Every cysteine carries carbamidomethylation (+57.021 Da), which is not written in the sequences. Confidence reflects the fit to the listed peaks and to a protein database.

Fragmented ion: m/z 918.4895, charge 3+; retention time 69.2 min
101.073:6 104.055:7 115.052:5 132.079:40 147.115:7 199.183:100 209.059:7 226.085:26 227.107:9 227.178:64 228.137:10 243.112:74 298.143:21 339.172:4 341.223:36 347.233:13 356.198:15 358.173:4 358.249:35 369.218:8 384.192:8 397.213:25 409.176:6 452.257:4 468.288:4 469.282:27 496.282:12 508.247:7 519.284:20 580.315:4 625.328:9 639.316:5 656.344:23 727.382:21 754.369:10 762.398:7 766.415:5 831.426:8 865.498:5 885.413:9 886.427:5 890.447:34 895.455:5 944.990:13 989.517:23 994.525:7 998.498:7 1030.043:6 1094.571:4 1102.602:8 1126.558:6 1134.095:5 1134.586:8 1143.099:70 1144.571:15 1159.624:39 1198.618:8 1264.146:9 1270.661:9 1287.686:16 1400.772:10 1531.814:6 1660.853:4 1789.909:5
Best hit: IINQPEAVVEEMLQGLVYAHGDSIK
Assignment confidence: firm, 99%
Molecular formula: C122H197N31O39S
Theoretical neutral mass: 2752.4106 Da
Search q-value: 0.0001
From protein: Dihydroxyacetone kinase subunit DhaK (dhaK, A0AAW9KC19)
Protein positions: 4-28
Protein's organism: Carnobacterium maltaromaticum
Order not shown by the fragments: G21-D22, S23-I24
Ions assigned: 101.073 = immonium Q | 104.055 = immonium M | 147.115 = y1 | 199.183 = a2 | 227.107 = internal PE | 227.178 = b2 | 228.137 = internal IN | 243.112 = internal NQ | 298.143 = internal PEA | 341.223 = b3 | 347.233 = y3 | 356.198 = internal INQ | 397.213 = internal PEAV | 452.257 = b4-NH3 | 469.282 = b4 | 496.282 = internal PEAVV | 519.284 = y5 | 580.315 = y11 2+ | 625.328 = internal PEAVVE | 639.316 = y6-NH3 | 656.344 = y6 | 727.382 = y7 | 766.415 = b7 | 890.447 = y8 | 895.455 = y16 2+ | 944.990 = y17 2+ | 989.517 = y9 | 994.525 = y18 2+ | 1030.043 = y19 2+ | 1094.571 = y20 2+ | 1102.602 = y10 | 1134.095 = y21-H2O 2+ | 1134.586 = y21-NH3 2+ | 1143.099 = y21 2+ | 1159.624 = y11 | 1198.618 = y22-NH3 2+ | 1264.146 = y23 2+ | 1270.661 = y12-NH3 | 1287.686 = y12 | 1400.772 = y13 | 1531.814 = y14 | 1660.853 = y15 | 1789.909 = y16

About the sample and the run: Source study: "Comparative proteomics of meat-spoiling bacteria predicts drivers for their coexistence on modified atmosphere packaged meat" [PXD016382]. Conditions of this sample: material: bacterial cells; medium: meat simulation medium; time: exponential growth phase. Digested with trypsin. Note that the data were acquired on Q Exactive HF-X with HCD fragmentation.